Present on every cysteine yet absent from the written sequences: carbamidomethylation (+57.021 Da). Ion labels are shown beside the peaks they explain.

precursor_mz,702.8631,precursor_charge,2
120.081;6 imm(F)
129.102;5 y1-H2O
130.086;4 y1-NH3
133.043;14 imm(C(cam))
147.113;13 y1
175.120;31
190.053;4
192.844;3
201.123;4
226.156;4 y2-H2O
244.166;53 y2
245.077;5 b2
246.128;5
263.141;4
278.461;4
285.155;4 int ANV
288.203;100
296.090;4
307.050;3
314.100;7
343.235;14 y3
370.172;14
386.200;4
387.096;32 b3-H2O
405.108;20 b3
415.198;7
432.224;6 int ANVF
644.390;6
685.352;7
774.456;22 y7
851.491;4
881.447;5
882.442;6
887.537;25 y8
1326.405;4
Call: EDCLIANVFVPK 0.99
Mods: only the fixed ones
Formula: C63H101N15O19S
Monoisotopic mass: 1403.7119 Da
Precursor error: -0.2 ppm
Bonds covered: 7 of 11
Taxon: Trichoplusia ni
Order not fixed by the main ion series: E1-D2, A6-F9

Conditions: The study covers Spodoptera frugiperda and Trichoplusia ni. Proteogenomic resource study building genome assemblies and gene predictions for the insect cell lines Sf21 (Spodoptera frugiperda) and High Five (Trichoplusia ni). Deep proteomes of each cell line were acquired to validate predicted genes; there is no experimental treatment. Conditions of this sample: strain: High Five; material: cells; extract: tryptic peptides, high pH reversed-phase prefractionated; method: MaxQuant Andromeda peak list, HCD FTMS. Cleavage enzyme: trypsin. Fragments with a clear isotope pattern were recalculated as singly charged ions.